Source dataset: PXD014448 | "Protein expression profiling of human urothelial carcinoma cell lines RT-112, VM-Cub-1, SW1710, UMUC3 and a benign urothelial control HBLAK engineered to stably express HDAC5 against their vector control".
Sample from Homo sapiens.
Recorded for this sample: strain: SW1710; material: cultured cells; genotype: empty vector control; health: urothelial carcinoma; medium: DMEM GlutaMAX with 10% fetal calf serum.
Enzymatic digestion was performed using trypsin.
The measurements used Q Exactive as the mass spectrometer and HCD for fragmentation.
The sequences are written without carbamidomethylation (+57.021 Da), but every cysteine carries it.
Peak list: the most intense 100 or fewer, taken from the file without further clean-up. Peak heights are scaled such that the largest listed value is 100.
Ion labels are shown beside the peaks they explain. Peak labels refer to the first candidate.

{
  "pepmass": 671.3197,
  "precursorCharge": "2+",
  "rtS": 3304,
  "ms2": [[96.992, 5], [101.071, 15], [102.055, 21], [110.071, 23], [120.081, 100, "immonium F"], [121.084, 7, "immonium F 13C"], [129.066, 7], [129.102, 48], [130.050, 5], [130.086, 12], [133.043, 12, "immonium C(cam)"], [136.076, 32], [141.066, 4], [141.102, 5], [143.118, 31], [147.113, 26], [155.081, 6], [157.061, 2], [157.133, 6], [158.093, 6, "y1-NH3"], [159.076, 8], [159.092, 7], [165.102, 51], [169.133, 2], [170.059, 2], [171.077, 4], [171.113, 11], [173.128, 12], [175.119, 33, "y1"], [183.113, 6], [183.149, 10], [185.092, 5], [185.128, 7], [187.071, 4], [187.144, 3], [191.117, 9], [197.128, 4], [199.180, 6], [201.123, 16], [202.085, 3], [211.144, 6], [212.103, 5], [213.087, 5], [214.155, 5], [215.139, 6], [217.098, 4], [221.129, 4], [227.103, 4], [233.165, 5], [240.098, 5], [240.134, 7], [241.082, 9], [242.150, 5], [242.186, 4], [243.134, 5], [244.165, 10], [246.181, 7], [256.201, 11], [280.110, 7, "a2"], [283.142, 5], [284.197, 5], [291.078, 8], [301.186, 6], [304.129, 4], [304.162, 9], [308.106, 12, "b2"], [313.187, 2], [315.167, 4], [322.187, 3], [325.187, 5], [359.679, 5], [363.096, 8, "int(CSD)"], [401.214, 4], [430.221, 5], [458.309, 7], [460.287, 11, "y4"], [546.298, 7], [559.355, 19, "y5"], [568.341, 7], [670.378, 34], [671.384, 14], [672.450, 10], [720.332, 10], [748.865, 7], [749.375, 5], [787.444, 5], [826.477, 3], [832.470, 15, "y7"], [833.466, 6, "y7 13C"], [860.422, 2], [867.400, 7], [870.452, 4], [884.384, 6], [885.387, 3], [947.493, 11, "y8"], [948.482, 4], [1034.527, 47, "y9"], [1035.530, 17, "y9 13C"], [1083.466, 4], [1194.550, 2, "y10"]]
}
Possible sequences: {"FCSDCIVTALR": "99%"}
PTMs: only the fixed ones; Formula: C56H92N16O18S2; Monoisotopic mass: 1340.6217 Da; Mass error: +2.3 ppm; Share of listed intensity explained: 30%; Bond coverage: 7 of 10; Protein: E3 ubiquitin-protein ligase RING1 (RING1, Q06587); Taxon: Homo sapiens; Stretches of unproven order: C5-I6, T8-L10